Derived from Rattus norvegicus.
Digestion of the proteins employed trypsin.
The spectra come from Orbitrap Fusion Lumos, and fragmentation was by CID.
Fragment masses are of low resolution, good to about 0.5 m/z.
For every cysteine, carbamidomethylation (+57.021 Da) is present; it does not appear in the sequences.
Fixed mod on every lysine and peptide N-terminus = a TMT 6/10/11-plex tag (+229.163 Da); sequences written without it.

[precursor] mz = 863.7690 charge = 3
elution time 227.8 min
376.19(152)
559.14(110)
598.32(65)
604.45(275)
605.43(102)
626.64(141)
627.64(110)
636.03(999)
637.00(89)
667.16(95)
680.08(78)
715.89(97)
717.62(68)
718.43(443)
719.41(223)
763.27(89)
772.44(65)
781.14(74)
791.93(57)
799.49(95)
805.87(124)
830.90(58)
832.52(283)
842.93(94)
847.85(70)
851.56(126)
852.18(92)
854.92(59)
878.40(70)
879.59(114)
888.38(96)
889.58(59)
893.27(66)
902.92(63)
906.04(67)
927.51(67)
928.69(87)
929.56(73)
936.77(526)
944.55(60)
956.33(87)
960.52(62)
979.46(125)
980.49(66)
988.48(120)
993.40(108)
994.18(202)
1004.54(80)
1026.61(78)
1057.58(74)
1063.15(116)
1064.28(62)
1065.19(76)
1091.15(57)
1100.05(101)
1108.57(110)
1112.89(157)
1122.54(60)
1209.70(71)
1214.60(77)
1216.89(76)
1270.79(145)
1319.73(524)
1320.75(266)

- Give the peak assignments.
  y_1 (376.19), y_8++ (559.14), y_4 (604.45), y_4 iso1 (605.43), y_10++ (636.03), b_4 (718.43), y_5 (719.41), b_12++ (805.87), y_6 (832.52), b_13++ (879.59), y_14++ (888.38), y_15++ (936.77), b_6 (944.55), y_7 (979.46), y_7 iso1 (980.49), y_16++ (994.18), b_7 (1057.58), y_10 (1270.79), b_9 (1319.73), b_9 iso1 (1320.75)

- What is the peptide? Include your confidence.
  EFPDPEIFDPGHFLDGNGK [99%]

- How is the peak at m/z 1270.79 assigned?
  m/z 1270.79, ion y_10, the last 10 residues (PGHFLDGNGK), charge 1+.